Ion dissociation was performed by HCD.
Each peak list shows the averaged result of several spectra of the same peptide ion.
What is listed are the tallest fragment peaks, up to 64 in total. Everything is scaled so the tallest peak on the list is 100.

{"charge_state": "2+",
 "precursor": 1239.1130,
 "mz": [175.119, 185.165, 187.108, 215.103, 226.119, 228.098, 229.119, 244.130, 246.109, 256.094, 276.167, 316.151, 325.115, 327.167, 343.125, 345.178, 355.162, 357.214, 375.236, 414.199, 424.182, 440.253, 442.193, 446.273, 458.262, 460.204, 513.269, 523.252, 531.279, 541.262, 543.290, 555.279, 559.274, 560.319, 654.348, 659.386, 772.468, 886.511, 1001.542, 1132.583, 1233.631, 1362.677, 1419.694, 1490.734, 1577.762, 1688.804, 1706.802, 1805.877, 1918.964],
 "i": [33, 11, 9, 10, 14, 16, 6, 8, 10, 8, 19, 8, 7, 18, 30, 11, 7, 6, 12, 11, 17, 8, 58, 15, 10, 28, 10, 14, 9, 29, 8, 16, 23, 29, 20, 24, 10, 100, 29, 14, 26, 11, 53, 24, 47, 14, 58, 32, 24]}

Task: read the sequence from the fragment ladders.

The precursor ion (m/z 1239.1130, charge 2+) has a neutral mass of 2476.211 Da.

From the C-terminus, the y series, with water plus one proton (19.018) as its origin:
y1 175.119: +156.101 = R
y2 276.167: +101.048 = T
y3 375.236: +99.069 = V
y4 446.273: +71.037 = A
y5 560.319: +114.046 = N
y6 659.386: +99.067 = V
y7 772.468: +113.082 = L/I
y8 886.511: +114.043 = N
y9 1001.542: +115.031 = a gap consistent with D
y10 1132.583: +131.041 = M
y11 1233.631: +101.048 = T
y12 1362.677: +129.046 = E
y13 1419.694: +57.017 = G
y14 1490.734: +71.040 = A
y15 1577.762: +87.028 = S
y16 1706.802: +129.040 = E
y17 1805.877: +99.075 = V
y18 1918.964: +113.087 = L/I
MH+ minus the last y ion: 558.25 = an unassigned stretch

With a proton (1.007) as the starting point, the b ladder from the N-terminus reads:
b2 215.103: +214.096 = a gap that may be D + V (this step gives no order)
b3 316.151: +101.048 = T
b5 460.204: +144.053 = a gap that may be G + S (this step gives no order)
b6 559.274: +99.070 = V

Reading, N- to C-terminus: <214.096>T<144.053>VLVESAGETM<115.031>NLVNAVTR (unresolved stretches are given as masses). Read L as L or I.

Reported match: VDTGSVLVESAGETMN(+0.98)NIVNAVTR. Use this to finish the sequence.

Gap 214.096 -> VD (214.095)
Gap 144.053 -> GS (144.053)
Gap 115.031 -> N(+0.98) (115.027)
Total: 2476.212 Da calculated, 2476.211 Da from the precursor.

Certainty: very likely, 95%
Assigned peaks: y(1) 175.12; a(2) 187.11; b(2) 215.10; int. GSV-H2O 226.12; int. TGS-H2O 228.10; int. VE 229.12; int. GSV 244.13; int. TGS 246.11; y(2) 276.17; b(3) 316.15; int. TGSV 345.18; b(4)-H2O 355.16; int. GSVL 357.21; y(3) 375.24; b(5)-H2O 442.19; y(4) 446.27; b(5) 460.20; a(6) 531.28; b(6)-H2O 541.26; y(5)-NH3 543.29; b(6) 559.27; y(5) 560.32; b(7)-H2O 654.35; y(6) 659.39; y(7) 772.47; y(8) 886.51; y(9) 1001.54; y(10) 1132.58; y(11) 1233.63; y(12) 1362.68; y(13) 1419.69; y(14) 1490.73; y(15) 1577.76; y(16)-H2O 1688.80; y(16) 1706.80; y(17) 1805.88; y(18) 1918.96